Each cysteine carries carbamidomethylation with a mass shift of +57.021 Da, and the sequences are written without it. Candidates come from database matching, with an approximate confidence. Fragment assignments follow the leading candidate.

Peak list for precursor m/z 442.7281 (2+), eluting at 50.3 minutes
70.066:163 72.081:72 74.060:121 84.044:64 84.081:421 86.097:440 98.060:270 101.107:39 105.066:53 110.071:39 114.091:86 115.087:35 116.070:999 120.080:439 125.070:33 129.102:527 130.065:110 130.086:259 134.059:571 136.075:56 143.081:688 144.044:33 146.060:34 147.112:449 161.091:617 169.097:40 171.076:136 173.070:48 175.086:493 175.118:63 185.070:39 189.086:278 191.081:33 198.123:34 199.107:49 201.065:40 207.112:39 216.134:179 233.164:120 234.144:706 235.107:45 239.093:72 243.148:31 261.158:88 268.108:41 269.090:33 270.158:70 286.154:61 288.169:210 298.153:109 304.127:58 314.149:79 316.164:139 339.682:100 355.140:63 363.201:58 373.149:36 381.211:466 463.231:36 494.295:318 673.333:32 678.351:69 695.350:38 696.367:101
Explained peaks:
147.112: y1
234.144: y2
381.211: y3
261.158: b2
129.102: y1-H2O
130.086: y1-NH3
216.134: y2-H2O
363.201: y3-H2O
243.148: b2-H2O
233.164: a2
84.044: immonium E-H2O
84.081: immonium K-NH3
86.097: immonium L/I
101.107: immonium K
120.080: immonium F
Suggested sequence: IFNEFSK, probability 90%
Formula: C42H61N9O12 | Monoisotopic mass: 883.4440 Da | Bonds covered: 4 of 6 | Protein match: histidine kinase (NITMOv2_2894, A0A0K2GEB0) | Species: Nitrospira moscoviensis | Measured neutral mass: 883.442 Da | Residues whose order the peaks leave open: I1-F2, N3-E4

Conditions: The sample under study is from Nitrospira moscoviensis. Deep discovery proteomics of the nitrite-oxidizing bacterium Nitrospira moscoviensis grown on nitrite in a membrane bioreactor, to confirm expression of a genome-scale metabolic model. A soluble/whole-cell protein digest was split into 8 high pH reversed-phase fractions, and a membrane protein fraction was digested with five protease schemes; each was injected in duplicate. The sample: run type: fraction series; strain: M-1; genome: NZ_CP011801.1; material: cells; medium: NOB mineral salts medium with nitrite; setting: membrane bioreactor, steady state; extract: soluble protein fraction, high pH reversed-phase fractionated; fraction: high pH fraction 6. The enzyme used for digestion was trypsin. Spectra were acquired on Q Exactive.